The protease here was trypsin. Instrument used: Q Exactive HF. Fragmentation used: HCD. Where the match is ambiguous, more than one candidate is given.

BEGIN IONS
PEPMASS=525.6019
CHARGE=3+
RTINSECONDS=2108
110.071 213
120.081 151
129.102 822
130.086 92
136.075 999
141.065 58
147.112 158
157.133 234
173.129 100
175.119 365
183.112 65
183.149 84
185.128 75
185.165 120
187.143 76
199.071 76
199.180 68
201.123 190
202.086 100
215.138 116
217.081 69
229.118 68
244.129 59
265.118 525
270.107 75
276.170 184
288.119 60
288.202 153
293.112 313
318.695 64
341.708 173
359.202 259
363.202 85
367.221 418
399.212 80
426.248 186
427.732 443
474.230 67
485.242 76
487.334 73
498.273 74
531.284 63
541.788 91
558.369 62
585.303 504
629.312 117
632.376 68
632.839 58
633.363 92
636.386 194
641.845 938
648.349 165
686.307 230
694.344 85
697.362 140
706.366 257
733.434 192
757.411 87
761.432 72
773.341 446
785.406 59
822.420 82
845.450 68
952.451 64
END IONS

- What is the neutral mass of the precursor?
  1573.784 Da, from (m/z − 1.00728) × 3.

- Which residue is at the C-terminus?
  R (arginine).

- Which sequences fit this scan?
  YEISIDGDRHTLR [near certain]

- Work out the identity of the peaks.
  m/z 110.071: imm H
m/z 136.075: imm Y
m/z 173.129: int(IS-CO)
m/z 175.119: y1
m/z 183.112: int(IS-H2O)
m/z 187.143: int(TL-CO)
m/z 201.123: int(IS)
m/z 215.138: int(TL)
m/z 229.118: int(ID)
m/z 265.118: a2
m/z 288.202: y2
m/z 293.112: b2
m/z 341.708: y5 2+
m/z 427.732: y7 2+
m/z 485.242: y8 2+
m/z 541.788: y9 2+
m/z 585.303: y10 2+
m/z 632.839: y11-H2O 2+
m/z 641.845: y11 2+
m/z 697.362: y12-H2O 2+
m/z 706.366: y12 2+
m/z 952.451: y8-NH3

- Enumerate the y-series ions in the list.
  y1, y2, y5, y7, y8, y9, y10, y11 and y12.